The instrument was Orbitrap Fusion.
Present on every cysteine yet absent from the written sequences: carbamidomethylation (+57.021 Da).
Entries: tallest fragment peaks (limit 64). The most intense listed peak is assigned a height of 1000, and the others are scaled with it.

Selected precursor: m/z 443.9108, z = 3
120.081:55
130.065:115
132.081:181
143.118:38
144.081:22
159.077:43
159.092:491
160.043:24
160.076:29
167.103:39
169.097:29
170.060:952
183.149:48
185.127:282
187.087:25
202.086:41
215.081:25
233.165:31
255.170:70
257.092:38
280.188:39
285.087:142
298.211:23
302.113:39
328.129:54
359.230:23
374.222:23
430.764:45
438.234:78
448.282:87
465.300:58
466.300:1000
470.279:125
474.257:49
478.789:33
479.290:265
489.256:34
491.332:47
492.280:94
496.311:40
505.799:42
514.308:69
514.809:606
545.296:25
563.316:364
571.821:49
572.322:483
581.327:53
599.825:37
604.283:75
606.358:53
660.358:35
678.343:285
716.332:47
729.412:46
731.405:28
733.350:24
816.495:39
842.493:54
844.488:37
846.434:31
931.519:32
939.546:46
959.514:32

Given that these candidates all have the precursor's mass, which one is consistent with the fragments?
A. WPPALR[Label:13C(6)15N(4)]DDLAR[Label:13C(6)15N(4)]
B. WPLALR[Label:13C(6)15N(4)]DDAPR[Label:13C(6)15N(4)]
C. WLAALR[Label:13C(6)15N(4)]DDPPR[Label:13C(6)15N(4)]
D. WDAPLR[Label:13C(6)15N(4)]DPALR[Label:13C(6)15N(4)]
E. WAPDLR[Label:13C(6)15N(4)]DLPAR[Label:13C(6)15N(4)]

D
Tally of matched b and y ions: 4 for A, 5 for B, 3 for C, 10 for D and 7 for E.

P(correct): 99%
Labelled peaks: [(185.127, "y1+ +R[Label:13C(6)15N(4)]"), (298.211, "y2+ +L"), (466.300, "y4+ +PA"), (581.327, "y5+ +D"), (374.222, "y6++ +R[Label:13C(6)15N(4)]"), (430.764, "y7++ +L"), (479.290, "y8++ +P"), (514.809, "y9++ +A"), (572.322, "y10++ +D"), (302.113, "b2+ +WD"), (563.316, "y5-H2O+"), (505.799, "y9-H2O++"), (438.234, "prec-NH3+++"), (169.097, "AP internal"), (492.280, "PLR[Label:13C(6)15N(4)]D internal"), (159.092, "immonium W")]